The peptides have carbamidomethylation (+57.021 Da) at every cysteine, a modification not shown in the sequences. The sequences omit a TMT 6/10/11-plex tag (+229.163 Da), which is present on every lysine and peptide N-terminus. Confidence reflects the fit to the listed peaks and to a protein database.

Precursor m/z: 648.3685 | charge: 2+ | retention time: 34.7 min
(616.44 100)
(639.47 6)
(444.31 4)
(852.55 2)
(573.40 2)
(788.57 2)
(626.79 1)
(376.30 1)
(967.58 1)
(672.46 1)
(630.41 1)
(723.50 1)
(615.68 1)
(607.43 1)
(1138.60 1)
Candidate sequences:
1) VDEVM[Oxidation]TK | very likely, 90%
Calculated monoisotopic mass: 1294.7208 Da; Mass error: +1.2 ppm; Explained intensity: 14%; Backbone bonds with an ion: 4 of 6; Organism: Homo sapiens; Observed mass: 1294.722 Da
Interpreted peaks: precursor-H2O^2 at 639.47; b2 at 444.31; y5 at 852.55; b3 at 573.40; y1 at 376.30; b4 at 672.46; y3-NH3 at 607.43

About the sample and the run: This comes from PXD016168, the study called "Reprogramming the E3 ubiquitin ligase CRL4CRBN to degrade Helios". The sample was taken from Homo sapiens. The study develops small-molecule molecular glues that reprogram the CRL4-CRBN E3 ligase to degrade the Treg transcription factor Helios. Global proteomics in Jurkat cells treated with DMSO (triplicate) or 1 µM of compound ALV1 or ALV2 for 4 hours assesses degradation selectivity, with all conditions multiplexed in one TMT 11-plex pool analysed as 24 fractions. The sample: run type: fraction series; strain: Jurkat; material: cells; health: T-cell acute lymphoblastic leukemia cell line; time: 4 hours; tmt channels: vehicle (DMSO) x3, ALV1 1 µM, ALV2 1 µM; fraction: 14. The peptides come from proteins digested with trypsin. Recorded with CID fragmentation (instrument: Orbitrap Fusion Lumos). The fragment scans are low resolution (about ±0.5 m/z).